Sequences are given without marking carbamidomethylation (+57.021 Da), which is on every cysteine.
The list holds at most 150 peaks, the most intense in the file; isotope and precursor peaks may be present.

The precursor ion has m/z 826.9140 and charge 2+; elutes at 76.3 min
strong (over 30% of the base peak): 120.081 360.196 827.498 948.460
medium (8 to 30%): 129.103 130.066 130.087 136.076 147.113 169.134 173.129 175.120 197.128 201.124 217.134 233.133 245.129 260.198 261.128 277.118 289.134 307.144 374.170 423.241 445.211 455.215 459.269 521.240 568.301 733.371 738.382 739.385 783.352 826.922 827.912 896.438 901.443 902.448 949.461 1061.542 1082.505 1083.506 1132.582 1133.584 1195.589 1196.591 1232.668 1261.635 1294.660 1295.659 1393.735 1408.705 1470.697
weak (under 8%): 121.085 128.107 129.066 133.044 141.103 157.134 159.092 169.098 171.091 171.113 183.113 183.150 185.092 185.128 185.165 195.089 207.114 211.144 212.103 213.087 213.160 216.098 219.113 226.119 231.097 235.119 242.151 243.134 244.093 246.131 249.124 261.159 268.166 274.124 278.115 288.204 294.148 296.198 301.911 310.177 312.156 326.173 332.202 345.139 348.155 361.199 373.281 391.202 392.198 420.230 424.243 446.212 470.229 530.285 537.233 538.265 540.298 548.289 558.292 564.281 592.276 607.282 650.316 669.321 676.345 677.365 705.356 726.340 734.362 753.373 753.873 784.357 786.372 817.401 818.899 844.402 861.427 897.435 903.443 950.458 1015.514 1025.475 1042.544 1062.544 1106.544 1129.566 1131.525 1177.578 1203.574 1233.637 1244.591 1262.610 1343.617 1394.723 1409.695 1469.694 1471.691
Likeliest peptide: FPFEALSQGQQLCK
Posterior probability: 0.90
Monoisotopic mass: 1651.8028 Da
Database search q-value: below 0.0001
Protein's organism: Homo sapiens
Neutral mass: 1651.813 Da
Fragment ions: 120.081 (Imm-F); 121.085 (Imm-F isotope); 129.103 (y1-18); 130.087 (y1-17); 133.044 (Imm-C(cam)); 147.113 (y1); 217.134 (a2); 245.129 (b2); 246.131 (b2 isotope); 289.134 (y2-18); 307.144 (y2); 348.155 (int FEA); 374.170 (int PFE); 392.198 (b3); 420.230 (y3); 445.211 (int PFEA); 446.212 (int PFEA isotope); 521.240 (b4); 548.289 (y4); 558.292 (int PFEAL); 564.281 (a5); 592.276 (b5); 676.345 (y5); 677.365 (a6); 705.356 (b6); 733.371 (y6); 753.373 (y13^2+); 753.873 (y13^2+ isotope); 844.402 (y7-17); 861.427 (y7); 948.460 (y8); 949.461 (y8 isotope); 950.458 (y8 2nd isotope); 1061.542 (y9); 1062.544 (y9 isotope); 1132.582 (y10); 1133.584 (y10 isotope); 1244.591 (y11-17); 1261.635 (y11); 1408.705 (y12)

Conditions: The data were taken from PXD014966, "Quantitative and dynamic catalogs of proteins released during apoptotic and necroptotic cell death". The biological material was derived from Homo sapiens. Sample conditions: time: 3 h; method: label-free. enzyme=trypsin. How were the ions fragmented? By HCD.